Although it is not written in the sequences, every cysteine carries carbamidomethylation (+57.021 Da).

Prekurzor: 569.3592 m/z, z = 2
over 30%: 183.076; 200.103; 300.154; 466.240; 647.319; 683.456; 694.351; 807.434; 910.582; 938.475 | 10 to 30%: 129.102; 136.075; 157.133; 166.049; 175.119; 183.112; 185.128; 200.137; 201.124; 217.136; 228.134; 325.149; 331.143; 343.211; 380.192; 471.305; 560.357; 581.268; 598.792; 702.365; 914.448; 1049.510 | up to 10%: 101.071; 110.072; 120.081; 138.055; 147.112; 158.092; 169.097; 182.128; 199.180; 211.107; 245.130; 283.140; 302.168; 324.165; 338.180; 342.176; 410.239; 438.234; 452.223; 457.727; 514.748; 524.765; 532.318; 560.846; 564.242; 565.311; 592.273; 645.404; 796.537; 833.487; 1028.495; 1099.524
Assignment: QVNILVKPAR
Est. probability: 99%
Mods: none
Molecular formula: C51H92N16O13
Cleavage: one end was not made by the enzyme
Identified fragments: 175.119 y1; 343.211 y3; 471.305 y4; 683.456 y6; 796.537 y7; 910.582 y8; 228.134 b2; 342.176 b3; 158.092 y1-NH3; 211.107 b2-NH3; 324.165 b3-H2O; 325.149 b3-NH3; 438.234 b4-NH3; 101.071 a1; 200.137 a2; 560.357 precursor-H2O++; 560.846 precursor-NH3++

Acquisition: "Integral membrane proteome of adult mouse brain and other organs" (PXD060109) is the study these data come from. Derived from Mus musculus. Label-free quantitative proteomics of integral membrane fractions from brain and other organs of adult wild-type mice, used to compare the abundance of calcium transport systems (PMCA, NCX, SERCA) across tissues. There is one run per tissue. Conditions of this sample: genotype: wild type; material: spleen; extract: integral membrane fraction (carbonate-extracted); time: adult. Proteins were digested with trypsin.